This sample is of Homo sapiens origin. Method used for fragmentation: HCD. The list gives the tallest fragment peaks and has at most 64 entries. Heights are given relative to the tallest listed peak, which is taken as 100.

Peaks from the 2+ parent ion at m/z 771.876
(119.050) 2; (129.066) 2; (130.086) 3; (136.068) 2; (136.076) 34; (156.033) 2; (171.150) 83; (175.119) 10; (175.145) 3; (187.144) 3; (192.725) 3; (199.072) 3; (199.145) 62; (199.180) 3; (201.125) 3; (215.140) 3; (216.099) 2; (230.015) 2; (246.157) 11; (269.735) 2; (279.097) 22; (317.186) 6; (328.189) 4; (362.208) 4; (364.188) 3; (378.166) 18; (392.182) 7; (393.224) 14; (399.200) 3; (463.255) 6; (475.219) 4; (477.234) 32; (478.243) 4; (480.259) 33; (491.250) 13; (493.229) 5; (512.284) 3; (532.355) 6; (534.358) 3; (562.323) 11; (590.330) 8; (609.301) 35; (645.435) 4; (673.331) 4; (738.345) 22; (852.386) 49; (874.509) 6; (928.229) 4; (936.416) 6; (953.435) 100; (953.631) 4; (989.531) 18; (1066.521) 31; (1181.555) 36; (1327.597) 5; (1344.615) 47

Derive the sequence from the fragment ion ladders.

Precursor record: m/z 771.876 | charge 2+ | neutral mass 1541.737 Da.

y ladder, starting at 19.018 for water plus a proton, read from the C-terminus:
y1 175.119: +156.101 = R
y2 246.157: +71.038 = A
y3 393.224: +147.067 = F
y4 480.259: +87.035 = S
y5 609.301: +129.042 = E
y6 738.345: +129.044 = E
y7 852.386: +114.041 = N
y8 953.435: +101.049 = T
y9 1066.521: +113.086 = L/I
y10 1181.555: +115.034 = D
y11 1344.615: +163.060 = Y
Intact peptide (MH+) less the final y ion: 198.13 = a mass that would fit V + V

The b series is read from the N-terminus and starts from a proton (1.007):
b2 199.145: +198.138 = a mass that would fit V + V
b3 362.208: +163.063 = Y
b4 477.234: +115.026 = D

Putting the steps together: [198.138]YDLTNEESFAR. This is not a full sequence. Any L could be I.

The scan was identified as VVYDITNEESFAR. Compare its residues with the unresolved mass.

198.138: VV, 198.137 by calculation
The whole peptide comes to 1541.736 Da, against 1541.737 measured.

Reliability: 0.99
Peaks accounted for:
- 136.076: immonium Y
- 171.150: a2
- 175.119: y1
- 187.144: internal IT-CO
- 199.145: b2
- 215.140: internal IT
- 216.099: internal TN
- 246.157: y2
- 279.097: internal YD
- 362.208: b3
- 378.166: internal VYD
- 392.182: internal YDI
- 393.224: y3
- 477.234: b4
- 480.259: y4
- 491.250: internal VYDI
- 493.229: internal YDIT
- 609.301: y5
- 738.345: y6
- 852.386: y7
- 936.416: y8-NH3
- 953.435: y8
- 1066.521: y9
- 1181.555: y10
- 1327.597: y11-NH3
- 1344.615: y11